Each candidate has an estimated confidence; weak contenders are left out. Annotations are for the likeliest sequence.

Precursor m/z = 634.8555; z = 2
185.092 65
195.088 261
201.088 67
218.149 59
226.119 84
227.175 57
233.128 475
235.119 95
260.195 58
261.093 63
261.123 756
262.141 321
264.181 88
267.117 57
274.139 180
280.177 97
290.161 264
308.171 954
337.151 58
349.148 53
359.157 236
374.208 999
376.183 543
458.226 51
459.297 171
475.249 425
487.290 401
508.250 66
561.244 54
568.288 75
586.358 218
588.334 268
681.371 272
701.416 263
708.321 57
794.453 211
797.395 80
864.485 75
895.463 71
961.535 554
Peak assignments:
y2 +DK: 262.141
y3 +N: 376.183
y4 +V: 475.249
y5 +L: 588.334
y6 +L: 701.416
y7 +Y: 864.485
y8 +P: 961.535
b3 +IGH: 308.171
b5 +PY: 568.288
b6 +L: 681.371
b7 +L: 794.453
y3-NH3: 359.157
y4-NH3: 458.226
b3-H2O: 290.161
a3: 280.177
int GH: 195.088
int LL: 227.175
int PY-CO: 233.128
int HP: 235.119
int PY: 261.123
int PYL: 374.208
int PYLL: 487.290
int PYLLV: 586.358
Potential peptides:
#1 IGHPYLLVNDK, probability 99%
PTMs: none
Elemental formula: C59H93N15O16
Calculated mass: 1267.6925 Da
Precursor mass error: +3.1 ppm
Intensity explained: 86%
Species: Leishmania mexicana
Measured neutral mass: 1267.696 Da

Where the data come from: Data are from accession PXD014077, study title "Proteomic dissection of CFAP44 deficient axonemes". The material is from Leishmania mexicana MHOM/GT/2001/U1103. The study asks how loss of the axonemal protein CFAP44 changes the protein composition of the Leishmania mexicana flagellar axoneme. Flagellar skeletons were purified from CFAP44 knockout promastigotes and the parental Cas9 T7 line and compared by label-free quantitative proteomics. Sample conditions: strain: MHOM/GT/2001/U1103 Cas9 T7; material: flagellar skeletons (axonemes) of promastigotes; genotype: parental (Cas9 T7); extract: detergent- and salt-insoluble flagellar skeleton fraction. Proteins were proteolysed with trypsin. The mass spectrometer used was Q Exactive, with HCD as the fragmentation method.